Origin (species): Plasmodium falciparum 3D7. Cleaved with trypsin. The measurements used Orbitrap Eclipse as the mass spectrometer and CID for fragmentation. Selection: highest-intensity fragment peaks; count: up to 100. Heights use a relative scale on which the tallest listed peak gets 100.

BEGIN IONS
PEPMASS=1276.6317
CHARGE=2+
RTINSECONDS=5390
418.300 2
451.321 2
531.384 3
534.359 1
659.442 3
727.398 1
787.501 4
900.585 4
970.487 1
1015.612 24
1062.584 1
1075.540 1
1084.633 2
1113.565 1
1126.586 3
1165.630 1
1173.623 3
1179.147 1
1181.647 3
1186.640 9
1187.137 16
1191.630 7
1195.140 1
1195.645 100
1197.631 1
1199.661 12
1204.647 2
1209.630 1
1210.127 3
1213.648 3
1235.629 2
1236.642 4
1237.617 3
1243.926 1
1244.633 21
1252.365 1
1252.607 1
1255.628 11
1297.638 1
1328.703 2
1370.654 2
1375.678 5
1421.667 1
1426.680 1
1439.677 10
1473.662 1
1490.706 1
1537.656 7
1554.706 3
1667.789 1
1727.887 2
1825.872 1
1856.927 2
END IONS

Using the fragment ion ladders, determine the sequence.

Precursor m/z 1276.6317 at 2+ works out to 2551.249 Da neutral mass.

With water plus a proton (19.018) as the starting point, the y ladder from the C-terminus reads:
y1 451.321: +432.303 = K(+304.21)
y3 727.398: +276.077 = a gap that fits E + M(+15.99) (order open)
y5 970.487: +243.089 = a gap that fits D + Q, or E + N, or G + W (order open)
y6 1126.586: +156.099 = R
y7 1255.628: +129.042 = E
y8 1370.654: +115.026 = D
y9 1537.656: +167.002 = S(+79.97)
MH+ exceeds the last y ion by 1014.60, corresponding to a gap that this step does not resolve

b fragments, read from the N-terminus, starting with one proton (1.007):
b1 418.300: +417.293 = L/I with the terminal +304.21
b2 531.384: +113.084 = L/I
b3 659.442: +128.058 = Q
b4 787.501: +128.059 = Q
b5 900.585: +113.084 = L/I
b6 1015.612: +115.027 = D
b ion 1297.638: +282.026 = a gap that this step does not resolve
b ion 1426.680: +129.042 = E
b ion 1825.872: +399.192 = a gap that this step does not resolve
Delta mass, final b ion to full peptide (MH+ minus water): 708.37 = a gap that this step does not resolve

From these steps alone: [+304.2071]-LLQQLDS[+79.9663]DER{243.089}{276.077}K[+304.2071]. Each L may be isoleucine.

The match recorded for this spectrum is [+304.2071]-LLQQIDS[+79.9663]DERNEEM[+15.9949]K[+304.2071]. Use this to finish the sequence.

Gap 243.089 -> NE (243.086)
Gap 276.077 -> EM[+15.9949] (276.078)
Total: 2551.249 Da calculated, 2551.249 Da from the precursor.

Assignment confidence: almost certain, 99%
Explained peaks:
b1: 418.300
y1: 451.321
b2: 531.384
y2-CH4SO: 534.359
b3: 659.442
y3: 727.398
b4: 787.501
b5: 900.585
y5: 970.487
b6: 1015.612
y6-CH4SO: 1062.584
b7-H3PO4: 1084.633
y6: 1126.586
y7-CH4SO: 1191.630
b8-H3PO4: 1199.661
y7-H2O: 1237.617
prec-CH4SO++: 1244.633
y7: 1255.628
b8: 1297.638
b9-H3PO4: 1328.703
y8: 1370.654
b9: 1426.680
y9-H3PO4: 1439.677
y9-CH4SO: 1473.662
y9: 1537.656
y10-H3PO4: 1554.706
y11-H3PO4: 1667.789
b12-H3PO4: 1727.887
b12: 1825.872
b13-H3PO4: 1856.927